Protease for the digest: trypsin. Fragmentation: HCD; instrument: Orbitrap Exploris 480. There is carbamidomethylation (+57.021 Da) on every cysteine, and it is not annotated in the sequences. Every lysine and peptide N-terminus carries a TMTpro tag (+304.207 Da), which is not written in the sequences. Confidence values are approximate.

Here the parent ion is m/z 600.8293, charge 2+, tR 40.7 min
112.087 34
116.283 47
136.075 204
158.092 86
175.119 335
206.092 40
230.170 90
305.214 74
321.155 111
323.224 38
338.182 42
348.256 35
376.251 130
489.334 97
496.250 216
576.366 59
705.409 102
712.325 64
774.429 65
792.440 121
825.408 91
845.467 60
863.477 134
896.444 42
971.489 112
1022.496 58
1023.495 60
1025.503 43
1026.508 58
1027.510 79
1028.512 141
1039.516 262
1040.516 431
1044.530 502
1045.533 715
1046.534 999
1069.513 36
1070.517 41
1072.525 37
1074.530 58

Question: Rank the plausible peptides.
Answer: {"AISESAYR": 0.99}

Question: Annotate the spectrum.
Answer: y(1) at 175.12, y(2) at 338.18, y(4) at 496.25, y(6) at 712.33, y(7) at 825.41, b(1) at 376.25, b(2) at 489.33, b(3) at 576.37, b(4) at 705.41, b(5) at 792.44, b(6) at 863.48, y(1)-NH3 at 158.09, y(2)-NH3 at 321.16, b(5)-H2O at 774.43, b(6)-H2O at 845.47, a(1) at 348.26, Imm-R-NH3 at 112.09, Imm-Y at 136.08, whole tag at 305.21

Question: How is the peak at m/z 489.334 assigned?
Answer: m/z 489.334 is labelled b(2), which refers to the first 2 residues (AI), charge 1+.

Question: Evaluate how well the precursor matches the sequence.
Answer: Against the calculated m/z of 600.8308, the error is -2.5 ppm.

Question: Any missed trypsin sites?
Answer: Zero missed sites.